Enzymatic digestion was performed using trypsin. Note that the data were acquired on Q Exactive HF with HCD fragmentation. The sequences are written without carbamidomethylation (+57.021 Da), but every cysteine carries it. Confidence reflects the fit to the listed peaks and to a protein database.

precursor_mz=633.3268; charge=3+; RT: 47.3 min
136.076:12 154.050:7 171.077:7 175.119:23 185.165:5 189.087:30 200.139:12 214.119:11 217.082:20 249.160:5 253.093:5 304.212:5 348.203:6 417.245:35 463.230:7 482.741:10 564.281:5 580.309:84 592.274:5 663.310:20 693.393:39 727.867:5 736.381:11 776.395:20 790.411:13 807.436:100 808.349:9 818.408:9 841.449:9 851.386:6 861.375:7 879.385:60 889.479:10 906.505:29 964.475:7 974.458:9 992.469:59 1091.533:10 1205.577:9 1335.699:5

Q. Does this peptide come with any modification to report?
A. Negative.

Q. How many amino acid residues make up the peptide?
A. 16 residues long.

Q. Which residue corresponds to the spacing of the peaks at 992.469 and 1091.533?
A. Gap 99.064: valine (V), residue mass 99.068.

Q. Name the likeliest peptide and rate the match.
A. SEPLHDEALVNLYLER
Estimated probability: 0.99

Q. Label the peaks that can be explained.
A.
y1 175.12
y3 417.25
y4 580.31
y5 693.39
y6 807.44
y7 906.51
y12^2+ 736.38
y14^2+ 841.45
b2 217.08
b5 564.28
b7 808.35
b8 879.39
b9 992.47
b10 1091.53
b11 1205.58
y6-17 790.41
y7-17 889.48
y12-17^2+ 727.87
b8-18 861.38
b9-18 974.46
a2 189.09
a8 851.39
a9 964.48
int. VN 214.12
int. HD 253.09
int. PLH 348.20
int. PLHD 463.23
int. PLHDE 592.27
int. PLHDEA 663.31
immonium Y 136.08

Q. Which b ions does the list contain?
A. b2, b5, b7, b8, b9, b10 and b11.

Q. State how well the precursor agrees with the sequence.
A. Compared with the calculated m/z (633.3267), the error amounts to +0.2 ppm.

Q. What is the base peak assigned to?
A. m/z 807.436 represents y6, namely the last 6 residues (NLYLER), charge 1+.

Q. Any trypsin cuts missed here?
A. No, none.